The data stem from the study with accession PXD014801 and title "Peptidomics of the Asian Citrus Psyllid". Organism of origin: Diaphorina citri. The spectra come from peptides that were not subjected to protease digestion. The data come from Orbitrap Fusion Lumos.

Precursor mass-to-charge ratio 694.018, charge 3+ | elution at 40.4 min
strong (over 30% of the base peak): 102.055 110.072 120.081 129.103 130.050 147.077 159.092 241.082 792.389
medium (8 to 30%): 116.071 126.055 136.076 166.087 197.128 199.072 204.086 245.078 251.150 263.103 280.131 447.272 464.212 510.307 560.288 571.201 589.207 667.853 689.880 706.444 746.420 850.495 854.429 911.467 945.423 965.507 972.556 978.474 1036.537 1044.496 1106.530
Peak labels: 110.07 [immonium H], 130.05 [b1+], 102.06 [a1+], 147.08 [y1+], 241.08 [b2-H2O+], 965.51 [y9+], 464.21 [b8-H2O++], 945.42 [b8+], 746.42 [y14++], 589.21 [b5+], 510.31 [y4+], 911.47 [y17++], 1044.50 [b9+], 689.88 [y13++], 571.20 [b5-H2O+], 197.13 [int PV], 447.27 [int PVHI], 251.15 [int HI], 245.08 [int ED], 1036.54 [y10+]
Peptide matches: {"[Acetyl]-SEDNTLSRVADGSPVHILQ": "99%"}
Modified residues: acetylation on the N-terminus
Formula: C87H142N26O33
Theoretical neutral mass: 2079.0233 Da
From protein: Gamma-secretase subunit PEN-2 (LOC103511763, A0A1S3D5C1)
Residues: 2-20
Organism: Diaphorina citri
Stretches of unproven order: D3-T5, S7-R8, D11-V15, H16-L18